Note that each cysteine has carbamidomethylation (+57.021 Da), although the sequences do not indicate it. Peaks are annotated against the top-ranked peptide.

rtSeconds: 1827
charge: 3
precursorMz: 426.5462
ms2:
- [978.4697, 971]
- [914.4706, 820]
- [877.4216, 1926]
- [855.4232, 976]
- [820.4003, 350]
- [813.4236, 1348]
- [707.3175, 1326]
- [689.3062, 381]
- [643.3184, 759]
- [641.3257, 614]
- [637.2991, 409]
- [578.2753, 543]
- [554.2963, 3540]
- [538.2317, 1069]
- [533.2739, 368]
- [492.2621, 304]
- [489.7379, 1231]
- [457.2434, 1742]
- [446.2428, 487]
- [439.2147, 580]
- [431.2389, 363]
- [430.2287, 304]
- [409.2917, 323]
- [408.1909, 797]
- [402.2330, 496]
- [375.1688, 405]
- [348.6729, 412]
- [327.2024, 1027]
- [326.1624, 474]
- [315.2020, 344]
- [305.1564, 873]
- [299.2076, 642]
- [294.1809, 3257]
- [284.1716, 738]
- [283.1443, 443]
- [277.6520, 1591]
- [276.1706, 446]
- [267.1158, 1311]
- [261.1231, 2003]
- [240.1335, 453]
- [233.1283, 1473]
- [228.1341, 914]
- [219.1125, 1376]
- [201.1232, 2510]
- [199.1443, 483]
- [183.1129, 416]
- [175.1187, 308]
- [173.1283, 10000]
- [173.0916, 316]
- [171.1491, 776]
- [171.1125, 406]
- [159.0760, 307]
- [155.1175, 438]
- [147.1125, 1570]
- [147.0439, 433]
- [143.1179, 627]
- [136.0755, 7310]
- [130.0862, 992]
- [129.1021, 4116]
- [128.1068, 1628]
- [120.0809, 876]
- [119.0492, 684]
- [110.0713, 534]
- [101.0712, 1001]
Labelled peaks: 147.11 [y1+ +K]; 294.18 [y2+ +F]; 457.24 [y3+ +Y]; 554.30 [y4+ +P]; 277.65 [y4++]; 641.33 [y5+ +S]; 855.42 [y7+ +DV]; 492.26 [y8++ +K]; 538.23 [b4+]; 637.30 [b5+ +V]; 129.10 [y1-H2O+]; 130.09 [y1-NH3+]; 276.17 [y2-H2O+]; 267.12 [a2+]; 375.17 [int(MKD)]; 408.19 [int(PYF)]; 430.23 [int(KDVS)]; 120.08 [F immonium]; 136.08 [Y immonium]
Peptide matches:
1) YMKDVSPYFK (99%)
Modifications: none; Share of listed intensity explained: 42%; Protein's organism: Homo sapiens; Precursor neutral mass: 1276.617 Da
Probable second peptide in the scan: TVVTGIEM[+15.9949]FHK [z=3] - 201.12 [b2+]; 284.17 [y2+]; 431.24 [y3+]; 578.28 [y4+]; 707.32 [y5+]; 820.40 [y6+]; 877.42 [y7+]; 978.47 [y8+]

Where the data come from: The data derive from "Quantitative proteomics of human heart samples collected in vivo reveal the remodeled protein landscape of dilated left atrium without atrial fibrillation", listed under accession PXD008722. Biological source: Homo sapiens. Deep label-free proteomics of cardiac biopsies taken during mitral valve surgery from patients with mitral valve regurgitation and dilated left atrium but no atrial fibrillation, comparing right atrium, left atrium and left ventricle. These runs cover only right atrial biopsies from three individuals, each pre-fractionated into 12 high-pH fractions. Recorded for this sample: material: right atrium biopsy; clinical group: mitral valve regurgitation; fraction: 2. The protease here was trypsin. Spectra were recorded on Q Exactive using HCD fragmentation.